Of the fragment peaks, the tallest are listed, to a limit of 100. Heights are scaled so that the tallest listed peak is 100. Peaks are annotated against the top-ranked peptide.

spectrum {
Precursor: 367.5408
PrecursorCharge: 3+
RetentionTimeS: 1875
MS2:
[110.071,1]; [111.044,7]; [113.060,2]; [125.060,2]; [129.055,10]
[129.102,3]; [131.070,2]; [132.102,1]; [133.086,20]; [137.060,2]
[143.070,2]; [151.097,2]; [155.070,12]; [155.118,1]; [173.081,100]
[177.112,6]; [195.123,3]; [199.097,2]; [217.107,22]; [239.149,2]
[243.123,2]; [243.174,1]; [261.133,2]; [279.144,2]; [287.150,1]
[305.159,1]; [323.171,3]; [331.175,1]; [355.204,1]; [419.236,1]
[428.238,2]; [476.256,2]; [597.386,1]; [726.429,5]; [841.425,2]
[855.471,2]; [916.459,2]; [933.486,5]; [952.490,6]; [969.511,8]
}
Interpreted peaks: y1 (132.102), b5 (597.386), b6 (726.429), b7 (855.471), b7(2+) (428.238), b8 (969.511), b2-H2O (239.149), b6-NH3(2+) (355.204), b7-H2O(2+) (419.236), b8-NH3 (952.490), b8-H2O(2+) (476.256)
Potential peptides: {"KQRIAEENI": "90%"}
Modifications: none | Monoisotopic mass: 1099.5986 Da | Precursor mass error: +1.8 ppm | Explained intensity: 12% | Cleavages seen: 4 of 8 | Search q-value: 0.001 | Protein match: Protein FAM50A (FAM50A, Q14320) | Location: 32-40 | Measured neutral mass: 1099.601 Da | Stretches of unproven order: K1-A5

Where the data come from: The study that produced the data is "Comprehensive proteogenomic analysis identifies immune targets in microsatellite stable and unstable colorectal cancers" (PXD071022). The specimen is from Homo sapiens. Experimental condition: material: primary tumor tissue (colon); clinical group: colorectal adenocarcinoma; extract: HLA class I peptides (W6/32 immunoprecipitation). No protease step here; the peptides were measured undigested. Instrument for these spectra: Orbitrap Ascend.